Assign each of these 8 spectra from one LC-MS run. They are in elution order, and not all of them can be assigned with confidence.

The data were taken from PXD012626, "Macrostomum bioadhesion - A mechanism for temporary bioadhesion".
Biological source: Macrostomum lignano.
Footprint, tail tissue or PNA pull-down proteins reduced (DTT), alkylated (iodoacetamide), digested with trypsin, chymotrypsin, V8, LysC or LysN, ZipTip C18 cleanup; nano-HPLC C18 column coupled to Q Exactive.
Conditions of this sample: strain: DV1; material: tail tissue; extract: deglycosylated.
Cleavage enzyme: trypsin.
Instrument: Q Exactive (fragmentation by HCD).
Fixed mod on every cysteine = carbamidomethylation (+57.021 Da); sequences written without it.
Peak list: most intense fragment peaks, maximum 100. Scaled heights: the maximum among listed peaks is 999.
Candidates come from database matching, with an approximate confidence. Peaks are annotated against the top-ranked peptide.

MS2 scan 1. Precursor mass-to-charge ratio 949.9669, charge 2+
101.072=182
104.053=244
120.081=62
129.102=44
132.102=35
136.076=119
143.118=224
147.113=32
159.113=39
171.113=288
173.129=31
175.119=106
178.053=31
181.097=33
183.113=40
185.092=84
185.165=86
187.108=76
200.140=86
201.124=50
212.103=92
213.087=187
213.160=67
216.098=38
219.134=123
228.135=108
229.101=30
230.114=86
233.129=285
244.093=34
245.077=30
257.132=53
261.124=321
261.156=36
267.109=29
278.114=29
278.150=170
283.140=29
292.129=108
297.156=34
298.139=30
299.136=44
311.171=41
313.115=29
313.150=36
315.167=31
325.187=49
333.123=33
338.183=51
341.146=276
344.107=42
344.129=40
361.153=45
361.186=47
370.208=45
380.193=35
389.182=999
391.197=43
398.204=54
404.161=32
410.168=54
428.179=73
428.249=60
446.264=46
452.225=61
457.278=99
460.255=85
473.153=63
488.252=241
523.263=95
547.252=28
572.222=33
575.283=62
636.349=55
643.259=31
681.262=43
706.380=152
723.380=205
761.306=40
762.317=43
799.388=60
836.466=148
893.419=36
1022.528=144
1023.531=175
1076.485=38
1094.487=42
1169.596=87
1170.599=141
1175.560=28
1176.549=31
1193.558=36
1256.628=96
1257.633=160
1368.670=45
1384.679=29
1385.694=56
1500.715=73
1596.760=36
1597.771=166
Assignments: [(175.12, "y1 +R"), (338.18, "y2 +Y"), (452.23, "y3 +N"), (523.26, "y4 +A"), (636.35, "y5 +L"), (723.38, "y6 +S"), (836.47, "y7 +I"), (1022.53, "y9 +AD"), (1169.60, "y10 +F"), (1256.63, "y11 +S"), (1384.68, "y12 +Q"), (1596.76, "y14 +PD"), (171.11, "b2 +AV"), (143.12, "a2"), (341.15, "PDQ internal"), (344.13, "MPD internal"), (428.18, "PDQS internal"), (101.07, "imm(Q)"), (104.05, "imm(M)"), (120.08, "imm(F)"), (136.08, "imm(Y)"), (1023.53, "y9 isotope"), (1170.60, "y10 isotope"), (1257.63, "y11 isotope"), (1385.69, "y12 isotope"), (1597.77, "y14 isotope")]
Possible sequences:
  AVMPDQSFADISLANYR selected as M+1 (prob. 0.75)
  AVMPDQ(+0.98)SFADISLANYR (prob. 0.20)

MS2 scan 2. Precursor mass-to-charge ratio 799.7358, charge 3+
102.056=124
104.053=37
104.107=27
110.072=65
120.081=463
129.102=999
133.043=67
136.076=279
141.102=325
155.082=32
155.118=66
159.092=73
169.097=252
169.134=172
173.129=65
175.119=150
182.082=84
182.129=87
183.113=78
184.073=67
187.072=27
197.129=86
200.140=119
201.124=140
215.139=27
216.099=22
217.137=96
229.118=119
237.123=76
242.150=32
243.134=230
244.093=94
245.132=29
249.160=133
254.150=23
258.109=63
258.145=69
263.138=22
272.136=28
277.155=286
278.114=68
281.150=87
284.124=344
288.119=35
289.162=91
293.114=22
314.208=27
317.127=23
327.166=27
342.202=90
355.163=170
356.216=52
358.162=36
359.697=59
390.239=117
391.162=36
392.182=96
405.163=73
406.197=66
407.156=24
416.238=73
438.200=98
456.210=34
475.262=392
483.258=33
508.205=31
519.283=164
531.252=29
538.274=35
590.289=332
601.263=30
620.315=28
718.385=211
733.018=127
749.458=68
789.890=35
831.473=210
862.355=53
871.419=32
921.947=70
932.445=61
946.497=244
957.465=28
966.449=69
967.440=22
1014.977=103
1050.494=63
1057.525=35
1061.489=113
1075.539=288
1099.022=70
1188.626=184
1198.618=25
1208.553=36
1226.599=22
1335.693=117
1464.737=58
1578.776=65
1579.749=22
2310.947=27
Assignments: [(175.12, "y1 +R"), (289.16, "y2 +N"), (475.26, "y4 +SV"), (590.29, "y5 +D"), (718.39, "y6 +K"), (359.70, "y6++"), (831.47, "y7 +L"), (416.24, "y7++"), (946.50, "y8 +D"), (1075.54, "y9 +E"), (538.27, "y9++"), (1188.63, "y10 +I"), (1335.69, "y11 +F"), (1464.74, "y12 +E"), (1578.78, "y13 +N"), (789.89, "y13++"), (871.42, "y14++ +Y"), (921.95, "y15++ +T"), (957.47, "y16++ +A"), (1014.98, "y17++ +D"), (1050.49, "y18++ +A"), (1099.02, "y19++ +P"), (733.02, "y19+++"), (200.14, "b2 +KA"), (483.26, "b5 +PAD"), (932.45, "b9"), (1061.49, "b10 +E"), (531.25, "b10++"), (1208.55, "b11 +F"), (272.14, "y2-NH3"), (1057.53, "y9-H2O"), (182.13, "b2-H2O"), (183.11, "b2-NH3"), (141.10, "AP-CO internal"), (169.10, "AP internal"), (187.07, "AD internal"), (201.12, "DL-CO internal"), (215.14, "IE-CO internal"), (216.10, "NE-CO internal"), (229.12, "DL internal"), (243.13, "IE internal"), (244.09, "NE internal"), (258.11, "ADA internal"), (278.11, "YN internal"), (284.12, "PAD internal"), (288.12, "DAT internal"), (355.16, "APAD internal"), (358.16, "IED internal"), (391.16, "NEF internal"), (407.16, "YNE internal"), (456.21, "PADAT internal"), (508.21, "TYNE internal"), (102.06, "imm(E)"), (120.08, "imm(F)"), (136.08, "imm(Y)")]
Possible sequences:
  KAPADATYNEFIEDLKDSVNR selected as M+1 (prob. 0.99)
Modifications: none | Chemical formula: C104H162N28O37 | Backbone bonds with an ion: 18 of 20

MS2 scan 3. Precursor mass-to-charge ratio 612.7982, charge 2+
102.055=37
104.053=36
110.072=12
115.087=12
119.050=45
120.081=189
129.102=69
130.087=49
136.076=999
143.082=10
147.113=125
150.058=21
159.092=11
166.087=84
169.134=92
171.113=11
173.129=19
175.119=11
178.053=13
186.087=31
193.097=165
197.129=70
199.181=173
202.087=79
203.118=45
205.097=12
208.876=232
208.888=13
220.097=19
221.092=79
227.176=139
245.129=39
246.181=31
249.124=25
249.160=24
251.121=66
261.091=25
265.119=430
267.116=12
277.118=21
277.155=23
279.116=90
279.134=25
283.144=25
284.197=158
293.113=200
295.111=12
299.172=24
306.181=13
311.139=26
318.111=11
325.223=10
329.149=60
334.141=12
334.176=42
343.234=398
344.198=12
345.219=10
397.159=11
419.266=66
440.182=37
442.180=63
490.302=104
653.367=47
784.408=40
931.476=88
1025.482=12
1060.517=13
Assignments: [(147.11, "y1 +K"), (246.18, "y2 +V"), (343.23, "y3 +P"), (490.30, "y4 +F"), (653.37, "y5 +Y"), (784.41, "y6 +M"), (931.48, "y7 +F"), (1060.52, "y8 +E"), (293.11, "b2 +YE"), (440.18, "b3 +F"), (129.10, "y1-H2O"), (130.09, "y1-NH3"), (325.22, "y3-H2O"), (265.12, "a2"), (169.13, "PV-CO internal"), (197.13, "PV internal"), (245.13, "FP internal"), (249.12, "EF-CO internal"), (251.12, "FM-CO internal"), (267.12, "MY-CO internal"), (277.12, "EF internal"), (279.12, "FM internal"), (283.14, "YF-CO internal"), (295.11, "MY internal"), (311.14, "YF internal"), (344.20, "FPV internal"), (442.18, "FMY internal"), (102.06, "imm(E)"), (104.05, "imm(M)"), (120.08, "imm(F)"), (136.08, "imm(Y)")]
Possible sequences:
  YEFMYFPVK selected as M+1 (prob. 0.99)
Modifications: none | Chemical formula: C62H82N10O14S | Backbone bonds with an ion: 8 of 8

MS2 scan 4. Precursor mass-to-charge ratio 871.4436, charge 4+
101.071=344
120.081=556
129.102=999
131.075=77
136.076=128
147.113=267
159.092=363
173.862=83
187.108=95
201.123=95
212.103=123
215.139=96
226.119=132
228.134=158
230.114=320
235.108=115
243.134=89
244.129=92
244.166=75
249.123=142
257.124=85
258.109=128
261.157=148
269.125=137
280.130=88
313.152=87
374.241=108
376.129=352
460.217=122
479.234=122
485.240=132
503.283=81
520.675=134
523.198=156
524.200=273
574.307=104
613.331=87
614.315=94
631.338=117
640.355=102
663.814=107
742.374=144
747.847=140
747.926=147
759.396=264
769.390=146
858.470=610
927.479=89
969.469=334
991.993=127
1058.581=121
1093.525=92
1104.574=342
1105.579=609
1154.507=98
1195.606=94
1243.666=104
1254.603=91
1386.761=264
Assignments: [(147.11, "y1 +K"), (261.16, "y2 +N"), (374.24, "y3 +L"), (503.28, "y4 +E"), (631.34, "y5 +Q"), (759.40, "y6 +Q"), (858.47, "y7 +V"), (1058.58, "y9 +TV"), (1243.67, "y12 +GGA"), (640.36, "b5"), (769.39, "b6 +E"), (969.47, "b8 +AE"), (485.24, "b8++"), (663.81, "b11++ +LED"), (129.10, "y1-H2O"), (244.13, "y2-NH3"), (613.33, "y5-H2O"), (614.32, "y5-NH3"), (742.37, "y6-NH3"), (927.48, "y17-NH3++"), (1254.60, "b23-NH3++"), (101.07, "a1"), (212.10, "GAT-H2O internal"), (230.11, "GAT internal")]
Possible sequences:
  QRQQVEAELEDVADKLEEQGGATVVQQELNK selected as M+1 (prob. 0.90)
Modifications: none | Chemical formula: C145H241N43O56 | Backbone bonds with an ion: 13 of 30

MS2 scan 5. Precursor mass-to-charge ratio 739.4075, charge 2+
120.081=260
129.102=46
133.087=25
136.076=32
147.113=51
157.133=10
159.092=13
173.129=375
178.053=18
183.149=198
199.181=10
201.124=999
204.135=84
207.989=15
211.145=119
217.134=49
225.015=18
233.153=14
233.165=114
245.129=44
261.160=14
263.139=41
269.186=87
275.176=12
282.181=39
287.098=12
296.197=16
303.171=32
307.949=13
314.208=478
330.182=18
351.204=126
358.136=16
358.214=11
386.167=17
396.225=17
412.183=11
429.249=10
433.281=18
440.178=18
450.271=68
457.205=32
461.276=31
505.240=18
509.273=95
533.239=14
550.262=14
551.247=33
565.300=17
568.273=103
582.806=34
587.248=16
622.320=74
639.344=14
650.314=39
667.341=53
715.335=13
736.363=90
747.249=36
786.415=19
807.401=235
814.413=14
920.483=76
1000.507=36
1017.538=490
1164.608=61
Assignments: [(147.11, "y1 +K"), (204.14, "y2 +G"), (351.20, "y3 +F"), (450.27, "y4 +V"), (565.30, "y5 +D"), (622.32, "y6 +G"), (736.36, "y7 +N"), (807.40, "y8 +A"), (920.48, "y9 +I"), (1017.54, "y10 +P"), (509.27, "y10++"), (1164.61, "y11 +F"), (582.81, "y11++"), (639.34, "y12++ +L"), (201.12, "b2 +SL"), (314.21, "b3 +L"), (461.28, "b4 +F"), (129.10, "y1-H2O"), (1000.51, "y10-NH3"), (296.20, "b3-H2O"), (173.13, "a2"), (433.28, "a4"), (183.15, "PI-CO internal"), (211.15, "PI internal"), (217.13, "FP-CO internal"), (233.17, "LF-CO internal"), (245.13, "FP internal"), (261.16, "LF internal"), (282.18, "PIA internal"), (287.10, "NGD internal"), (358.14, "ANGD internal"), (358.21, "LFP internal"), (386.17, "NGDV internal"), (396.23, "PIAN internal"), (429.25, "FPIA internal"), (568.27, "PIANGD internal"), (120.08, "imm(F)")]
Possible sequences:
  SLLFPIANGDVFGK (prob. 0.99)
Modifications: none | Chemical formula: C70H108N16O19 | Backbone bonds with an ion: 12 of 13

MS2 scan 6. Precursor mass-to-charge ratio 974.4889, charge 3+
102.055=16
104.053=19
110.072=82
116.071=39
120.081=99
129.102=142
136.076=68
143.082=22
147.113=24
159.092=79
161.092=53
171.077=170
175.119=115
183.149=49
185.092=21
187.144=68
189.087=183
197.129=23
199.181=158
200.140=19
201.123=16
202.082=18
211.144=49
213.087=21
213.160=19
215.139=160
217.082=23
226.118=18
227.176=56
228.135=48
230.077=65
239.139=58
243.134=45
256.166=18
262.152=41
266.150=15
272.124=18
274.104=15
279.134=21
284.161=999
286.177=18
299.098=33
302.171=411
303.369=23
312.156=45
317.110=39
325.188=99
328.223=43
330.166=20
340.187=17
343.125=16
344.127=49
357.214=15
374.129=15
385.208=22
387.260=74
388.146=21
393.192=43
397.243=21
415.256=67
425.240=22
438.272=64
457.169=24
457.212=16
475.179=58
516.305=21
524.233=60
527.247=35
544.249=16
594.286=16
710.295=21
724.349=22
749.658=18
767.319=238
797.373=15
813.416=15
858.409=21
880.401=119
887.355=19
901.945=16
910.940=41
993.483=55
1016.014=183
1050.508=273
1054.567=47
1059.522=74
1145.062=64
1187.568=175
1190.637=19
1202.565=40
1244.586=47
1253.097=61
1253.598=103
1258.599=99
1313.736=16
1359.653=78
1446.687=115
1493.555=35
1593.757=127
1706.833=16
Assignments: [(175.12, "y1 +R"), (262.15, "y2 +S"), (393.19, "y3 +M"), (524.23, "y4 +M"), (710.30, "y6 +GE"), (767.32, "y7 +G"), (880.40, "y8 +I"), (993.48, "y9 +L"), (1050.51, "y10 +G"), (1187.57, "y11 +H"), (594.29, "y11++"), (1258.60, "y12 +A"), (1359.65, "y13 +T"), (1446.69, "y14 +S"), (1593.76, "y15 +F"), (797.37, "y15++"), (1706.83, "y16 +L"), (910.94, "y17++ +N"), (1016.01, "y19++ +PI"), (1059.52, "y20++ +S"), (1145.06, "y22++ +GN"), (1202.57, "y23++ +D"), (1253.10, "y24++ +T"), (189.09, "b2 +ST"), (302.17, "b3 +L"), (415.26, "b4 +I"), (516.31, "b5 +T"), (901.95, "y17-H2O++"), (1244.59, "y24-NH3++"), (171.08, "b2-H2O"), (284.16, "b3-H2O"), (397.24, "b4-H2O"), (161.09, "a2"), (387.26, "a4"), (183.15, "PI-CO internal"), (185.09, "SP internal"), (187.14, "TL-CO internal"), (197.13, "TL-H2O internal"), (199.18, "LI-CO internal"), (200.14, "IN-CO internal"), (202.08, "NS internal"), (211.14, "PI internal"), (215.14, "TL internal"), (217.08, "TD internal"), (227.18, "LI internal"), (228.14, "IN internal"), (274.10, "TDG internal"), (312.16, "ITD-H2O internal"), (325.19, "PIN internal"), (328.22, "TLI internal"), (330.17, "ITD internal"), (374.13, "DGNS internal"), (388.15, "TDGN internal"), (438.27, "PINL internal"), (102.06, "imm(E)"), (104.05, "imm(M)"), (110.07, "imm(H)"), (120.08, "imm(F)"), (1253.60, "y24++ isotope")]
Possible sequences:
  STLITDGNSPINLFSTAHGLIGGEMMSR selected as M+2 (prob. 0.99)
Modifications: none | Chemical formula: C124H203N35O42S2 | Backbone bonds with an ion: 23 of 27 | Taxon: Macrostomum lignano

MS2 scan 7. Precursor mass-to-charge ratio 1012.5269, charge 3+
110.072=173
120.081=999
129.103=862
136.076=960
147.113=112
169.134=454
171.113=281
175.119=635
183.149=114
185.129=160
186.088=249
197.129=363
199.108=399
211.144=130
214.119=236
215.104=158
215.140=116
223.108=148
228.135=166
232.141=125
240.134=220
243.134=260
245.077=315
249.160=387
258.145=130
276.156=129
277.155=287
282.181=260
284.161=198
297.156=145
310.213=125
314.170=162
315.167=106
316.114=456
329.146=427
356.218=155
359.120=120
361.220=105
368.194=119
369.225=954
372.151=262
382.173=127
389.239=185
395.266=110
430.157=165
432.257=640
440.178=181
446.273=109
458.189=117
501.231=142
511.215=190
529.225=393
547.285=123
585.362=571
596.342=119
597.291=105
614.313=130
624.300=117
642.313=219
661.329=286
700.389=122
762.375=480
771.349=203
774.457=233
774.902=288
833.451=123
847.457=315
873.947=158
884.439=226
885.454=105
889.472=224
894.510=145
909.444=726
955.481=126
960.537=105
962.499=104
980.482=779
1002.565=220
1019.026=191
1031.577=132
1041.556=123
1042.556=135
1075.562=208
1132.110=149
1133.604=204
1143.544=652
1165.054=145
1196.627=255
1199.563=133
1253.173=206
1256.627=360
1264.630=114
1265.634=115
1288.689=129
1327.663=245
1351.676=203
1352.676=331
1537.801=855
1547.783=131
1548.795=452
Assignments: [(175.12, "y1 +R"), (361.22, "y3 +SV"), (432.26, "y4 +A"), (547.29, "y5 +D"), (661.33, "y6 +N"), (762.38, "y7 +T"), (909.44, "y8 +F"), (980.48, "y9 +A"), (1143.54, "y10 +Y"), (1256.63, "y11 +L"), (1327.66, "y12 +A"), (1537.80, "y14 +PL"), (833.45, "y15++ +K"), (1019.03, "y19++"), (1075.56, "y20++ +I"), (1132.11, "y21++ +L"), (1196.63, "y22++ +E"), (1253.17, "y23++ +I"), (1288.69, "y24++ +A"), (214.12, "b3 +GGV"), (329.15, "b4 +D"), (458.19, "b5 +E"), (529.23, "b6 +A"), (642.31, "b7 +I"), (771.35, "b8 +E"), (884.44, "b9 +L"), (889.47, "b18++"), (440.18, "b5-H2O"), (511.22, "b6-H2O"), (624.30, "b7-H2O"), (501.23, "a6"), (614.31, "a7"), (183.15, "PL-CO internal"), (185.13, "AI internal"), (186.09, "NA internal"), (211.14, "PL internal"), (215.10, "VD internal"), (215.14, "IE-CO internal"), (228.14, "IN internal"), (240.13, "EK-H2O internal"), (243.13, "IE internal"), (245.08, "DE internal"), (249.16, "LY-CO internal"), (258.15, "EK internal"), (277.16, "LY internal"), (282.18, "PLA internal"), (297.16, "GEK-H2O internal"), (314.17, "EAI internal"), (315.17, "GEK internal"), (316.11, "DEA internal"), (356.22, "IEL internal"), (372.15, "NAGE internal"), (395.27, "PLAL internal"), (120.08, "imm(F)"), (136.08, "imm(Y)")]
Possible sequences:
  GGVDEAIELINAGEKPLALYAFTNDASVR selected as M+2 (prob. 0.99)
Modifications: none | Chemical formula: C134H213N35O45 | Backbone bonds with an ion: 21 of 28

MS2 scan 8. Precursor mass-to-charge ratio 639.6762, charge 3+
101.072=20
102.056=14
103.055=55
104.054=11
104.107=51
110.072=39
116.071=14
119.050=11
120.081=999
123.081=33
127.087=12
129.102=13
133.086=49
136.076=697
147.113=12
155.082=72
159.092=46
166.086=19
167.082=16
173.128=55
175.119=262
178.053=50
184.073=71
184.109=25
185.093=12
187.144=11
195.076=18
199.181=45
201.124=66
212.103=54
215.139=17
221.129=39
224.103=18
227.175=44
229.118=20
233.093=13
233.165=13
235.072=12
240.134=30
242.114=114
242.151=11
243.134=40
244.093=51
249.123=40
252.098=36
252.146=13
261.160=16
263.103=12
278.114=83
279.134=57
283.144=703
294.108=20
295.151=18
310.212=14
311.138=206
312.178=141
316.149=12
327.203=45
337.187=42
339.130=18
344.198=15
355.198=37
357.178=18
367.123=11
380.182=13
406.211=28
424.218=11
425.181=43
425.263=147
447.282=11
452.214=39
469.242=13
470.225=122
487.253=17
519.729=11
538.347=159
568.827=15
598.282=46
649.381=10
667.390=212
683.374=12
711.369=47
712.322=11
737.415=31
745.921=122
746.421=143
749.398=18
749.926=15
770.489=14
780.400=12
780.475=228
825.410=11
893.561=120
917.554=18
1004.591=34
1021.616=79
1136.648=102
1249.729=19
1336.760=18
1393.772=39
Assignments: [(175.12, "y1 +R"), (312.18, "y2 +H"), (425.26, "y3 +L"), (538.35, "y4 +L"), (667.39, "y5 +E"), (780.48, "y6 +L"), (893.56, "y7 +L"), (447.28, "y7++"), (1021.62, "y8 +Q"), (1136.65, "y9 +D"), (568.83, "y9++"), (1249.73, "y10 +L"), (1336.76, "y11 +S"), (1393.77, "y12 +G"), (745.92, "y13++ +P"), (311.14, "b2 +FY"), (425.18, "b3 +N"), (295.15, "y2-NH3"), (649.38, "y5-H2O"), (1004.59, "y8-NH3"), (737.42, "y13-NH3++"), (283.14, "a2"), (127.09, "PG-CO internal"), (155.08, "PG internal"), (173.13, "SL-CO internal"), (184.11, "NP-CO internal"), (199.18, "LL-CO internal"), (201.12, "SL internal"), (212.10, "NP internal"), (215.14, "LE-CO internal"), (224.10, "PGS-H2O internal"), (227.18, "LL internal"), (229.12, "LD internal"), (242.11, "PGS internal"), (242.15, "QL internal"), (243.13, "LE internal"), (244.09, "DQ internal"), (278.11, "YN internal"), (316.15, "SLD internal"), (355.20, "PGSL internal"), (357.18, "LDQ internal"), (470.23, "PGSLD internal"), (598.28, "PGSLDQ internal"), (101.07, "imm(Q)"), (102.06, "imm(E)"), (110.07, "imm(H)"), (120.08, "imm(F)"), (136.08, "imm(Y)"), (746.42, "y13++ isotope")]
Possible sequences:
  FYNPGSLDQLLELLHR selected as M+2 (prob. 0.99)
Modifications: none | Chemical formula: C88H135N23O25 | Backbone bonds with an ion: 14 of 15